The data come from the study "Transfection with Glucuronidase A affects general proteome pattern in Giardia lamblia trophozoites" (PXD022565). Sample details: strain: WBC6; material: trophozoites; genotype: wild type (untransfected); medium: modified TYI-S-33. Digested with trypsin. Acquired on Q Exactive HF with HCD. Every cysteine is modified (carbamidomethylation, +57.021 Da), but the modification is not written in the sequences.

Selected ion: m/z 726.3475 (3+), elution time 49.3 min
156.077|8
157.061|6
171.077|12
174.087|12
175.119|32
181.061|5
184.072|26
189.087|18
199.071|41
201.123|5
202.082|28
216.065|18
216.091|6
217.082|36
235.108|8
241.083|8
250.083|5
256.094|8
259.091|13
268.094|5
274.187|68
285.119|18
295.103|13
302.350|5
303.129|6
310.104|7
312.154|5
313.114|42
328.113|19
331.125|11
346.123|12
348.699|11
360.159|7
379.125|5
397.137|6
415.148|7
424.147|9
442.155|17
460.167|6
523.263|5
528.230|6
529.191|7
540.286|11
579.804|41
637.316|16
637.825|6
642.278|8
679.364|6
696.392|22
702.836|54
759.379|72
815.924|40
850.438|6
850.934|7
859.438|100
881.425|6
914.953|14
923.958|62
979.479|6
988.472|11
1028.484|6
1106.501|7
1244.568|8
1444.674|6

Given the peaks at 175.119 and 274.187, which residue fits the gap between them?
Delta = 99.068; match: valine (V) (residue mass 99.068).

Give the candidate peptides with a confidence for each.
GGSEESLLMDLFSDRHEVR, almost certain, 99%

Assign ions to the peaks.
a3 174.087
y1 175.119
b3-H2O 184.072
int SE-CO 189.087
int SE-H2O 199.071
int SL 201.123
b3 202.082
int SE 217.082
int FS 235.108
int EE-H2O 241.083
int EE 259.091
y2 274.187
a4 303.129
b4-H2O 313.114
int SEE-H2O 328.113
b4 331.125
int SEE 346.123
y5++ 348.699
int LMD 360.159
b5-H2O 442.155
b5 460.167
y8++ 523.263
b6-H2O 529.191
y4 540.286
y9++ 579.804
y10++ 637.316
b7-H2O 642.278
y5-NH3 679.364
y5 696.392
y11++ 702.836
y12++ 759.379
y13++ 815.924
y14-H2O++ 850.438
y14-H2O++ 13C 850.934
y14++ 859.438
y7-NH3 881.425
y15-H2O++ 914.953
y15++ 923.958
y16-H2O++ 979.479
y16++ 988.472
y8-NH3 1028.484

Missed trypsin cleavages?
1: after R15.

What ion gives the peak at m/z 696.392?
The ion y5 gives the peak at m/z 696.392; it corresponds to the last 5 residues (RHEVR), charge 1+.